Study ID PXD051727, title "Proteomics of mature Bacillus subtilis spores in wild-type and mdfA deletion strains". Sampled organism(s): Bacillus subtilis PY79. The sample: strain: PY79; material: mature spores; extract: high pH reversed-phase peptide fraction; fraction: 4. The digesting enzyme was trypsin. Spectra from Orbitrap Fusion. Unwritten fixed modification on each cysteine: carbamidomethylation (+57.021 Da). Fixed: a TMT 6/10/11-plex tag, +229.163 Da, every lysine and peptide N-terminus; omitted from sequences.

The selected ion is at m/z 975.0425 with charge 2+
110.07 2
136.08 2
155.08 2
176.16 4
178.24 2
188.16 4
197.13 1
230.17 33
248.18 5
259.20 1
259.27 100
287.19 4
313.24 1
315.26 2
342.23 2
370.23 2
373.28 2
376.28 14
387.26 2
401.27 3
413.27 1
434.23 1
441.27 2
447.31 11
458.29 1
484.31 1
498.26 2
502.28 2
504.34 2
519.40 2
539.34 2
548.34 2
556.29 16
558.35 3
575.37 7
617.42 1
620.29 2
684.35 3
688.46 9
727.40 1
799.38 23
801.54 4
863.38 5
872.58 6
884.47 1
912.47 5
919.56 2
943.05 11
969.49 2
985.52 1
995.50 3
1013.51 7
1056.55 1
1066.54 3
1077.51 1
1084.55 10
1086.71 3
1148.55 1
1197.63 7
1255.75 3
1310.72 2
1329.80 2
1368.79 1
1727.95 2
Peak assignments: y1 376.28, y2 447.31, y3 575.37, y4 688.46, y5 801.54, y6 872.58, y8 1086.71, y10 1329.80, b1 287.19, b2 434.23, b4 620.29, b6 863.38, b8 1077.51, b9 1148.55, y3-NH3 558.35, b2-CH4SO 370.23, b3-CH4SO 441.27, b4-CH4SO 556.29, b5-CH4SO 684.35, b6-CH4SO 799.38, b7-CH4SO 912.47, b8-CH4SO 1013.51, b9-CH4SO 1084.55, b10-CH4SO 1197.63, b11-CH4SO 1310.72, a1 259.20, precursor-CH4SO 2+ 943.05, whole tag 230.17
Shortlist:
#1 GM[+15.9949]ADQDITAILQAK: 0.99
Mods: oxidation on M2; Elemental formula: C78[13C]8H147N19[15N]2O27S; Explained intensity: 53%; Bond coverage: 10 of 13; Protein match: Trehalose-6-phosphate hydrolase (treA, P39795); Protein positions: 399-412; Protein's organism: Bacillus subtilis; Observed mass: 1948.070 Da